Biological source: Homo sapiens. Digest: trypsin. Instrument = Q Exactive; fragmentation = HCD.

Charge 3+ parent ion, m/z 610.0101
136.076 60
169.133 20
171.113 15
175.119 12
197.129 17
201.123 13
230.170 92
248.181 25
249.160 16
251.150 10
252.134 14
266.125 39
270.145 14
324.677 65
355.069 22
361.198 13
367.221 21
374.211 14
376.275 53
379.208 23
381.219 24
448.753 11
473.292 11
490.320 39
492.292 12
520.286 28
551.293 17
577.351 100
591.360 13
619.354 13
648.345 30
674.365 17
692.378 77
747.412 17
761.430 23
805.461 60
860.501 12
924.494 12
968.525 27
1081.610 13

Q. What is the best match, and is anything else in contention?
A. VPTAIHQLYLDSNK(tmt) [0.99]

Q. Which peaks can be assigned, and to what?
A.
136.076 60 immonium Y
169.133 20 a2
171.113 15 unknown
175.119 12 unknown
197.129 17 b2
201.123 13 unknown
230.170 92 cleaved tag
248.181 25 unknown
249.160 16 unknown
251.150 10 int IH
252.134 14 int PTA-18
266.125 39 int HQ
270.145 14 int PTA
324.677 65 unknown
355.069 22 unknown
361.198 13 unknown
367.221 21 unknown
374.211 14 b7(2+)
376.275 53 y1
379.208 23 int IHQ
381.219 24 unknown
448.753 11 unknown
473.292 11 y2-17
490.320 39 y2
492.292 12 int IHQL
520.286 28 int PTAIH
551.293 17 unknown
577.351 100 y3
591.360 13 a6
619.354 13 b6
648.345 30 int PTAIHQ
674.365 17 y4-18
692.378 77 y4
747.412 17 b7
761.430 23 unknown
805.461 60 y5
860.501 12 b8
924.494 12 unknown
968.525 27 y6
1081.610 13 y7

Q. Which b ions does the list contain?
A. b2, b6, b7 and b8.

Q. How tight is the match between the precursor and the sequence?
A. Using the theoretical m/z of 610.0104, one obtains an error of -0.5 ppm.

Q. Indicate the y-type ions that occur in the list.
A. y1, y2, y3, y4, y5, y6 and y7.